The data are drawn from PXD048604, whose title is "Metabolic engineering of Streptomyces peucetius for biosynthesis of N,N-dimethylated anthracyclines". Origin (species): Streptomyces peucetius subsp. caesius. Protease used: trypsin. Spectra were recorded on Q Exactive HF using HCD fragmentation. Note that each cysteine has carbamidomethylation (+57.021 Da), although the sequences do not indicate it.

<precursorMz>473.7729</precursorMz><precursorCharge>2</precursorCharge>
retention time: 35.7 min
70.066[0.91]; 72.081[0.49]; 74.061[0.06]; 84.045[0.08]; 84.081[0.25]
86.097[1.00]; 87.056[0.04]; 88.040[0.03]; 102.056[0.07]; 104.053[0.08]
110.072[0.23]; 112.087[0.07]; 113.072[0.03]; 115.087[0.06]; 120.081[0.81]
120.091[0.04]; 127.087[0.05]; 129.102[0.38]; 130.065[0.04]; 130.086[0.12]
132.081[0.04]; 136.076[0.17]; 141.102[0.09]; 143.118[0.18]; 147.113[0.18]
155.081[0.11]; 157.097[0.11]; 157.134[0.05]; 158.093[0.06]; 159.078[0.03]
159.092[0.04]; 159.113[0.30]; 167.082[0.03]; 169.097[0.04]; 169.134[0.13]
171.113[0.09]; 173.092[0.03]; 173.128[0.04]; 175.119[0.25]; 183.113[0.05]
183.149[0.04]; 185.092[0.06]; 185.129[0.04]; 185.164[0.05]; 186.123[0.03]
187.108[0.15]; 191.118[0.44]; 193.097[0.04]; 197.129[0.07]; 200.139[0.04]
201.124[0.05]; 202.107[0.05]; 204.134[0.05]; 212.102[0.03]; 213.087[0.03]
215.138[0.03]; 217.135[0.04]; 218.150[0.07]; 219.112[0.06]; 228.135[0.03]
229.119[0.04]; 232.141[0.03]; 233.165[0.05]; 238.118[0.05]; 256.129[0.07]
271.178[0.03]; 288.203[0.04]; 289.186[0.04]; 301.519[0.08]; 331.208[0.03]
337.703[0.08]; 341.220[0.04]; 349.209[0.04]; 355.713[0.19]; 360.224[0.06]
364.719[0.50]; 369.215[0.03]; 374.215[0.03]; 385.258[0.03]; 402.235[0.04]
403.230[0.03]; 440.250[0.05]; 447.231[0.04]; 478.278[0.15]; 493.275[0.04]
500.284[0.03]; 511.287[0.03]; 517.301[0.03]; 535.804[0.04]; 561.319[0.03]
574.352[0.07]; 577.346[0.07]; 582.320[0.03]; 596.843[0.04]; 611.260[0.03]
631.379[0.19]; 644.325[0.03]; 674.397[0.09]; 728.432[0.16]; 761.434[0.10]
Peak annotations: y1 147.113, y2 218.150, y3 289.186, y4 360.224, y6 574.352, y7 631.379, y8 728.432, y8^2 364.719, b2 219.112, y1-H2O 129.102, y1-NH3 130.086, y2-H2O 200.139, y2-NH3 201.124, y3-H2O 271.178, y8-H2O^2 355.713, a2 191.118, int PG-CO 127.087, int PG 155.081, int LA-CO 157.134, int GT 159.078, int LA 185.129, int TL-H2O 197.129, int TL 215.138, int PGT-H2O 238.118, int PGT 256.129, int PGTL 369.215, int PGTLA 440.250, int PGTLAA 511.287, P immonium 70.066, T immonium 74.061, K-NH3 immonium 84.081, L/I immonium 86.097, F immonium 120.081
Candidate sequences:
1) AFPGTLAAAK (99%)
Modified residues: none | Elemental formula: C44H71N11O12 | Calculated monoisotopic mass: 945.5284 Da | Error: +3.0 ppm | Intensity explained: 56% | Order not fixed by the main ion series: A1-F2, T5-L6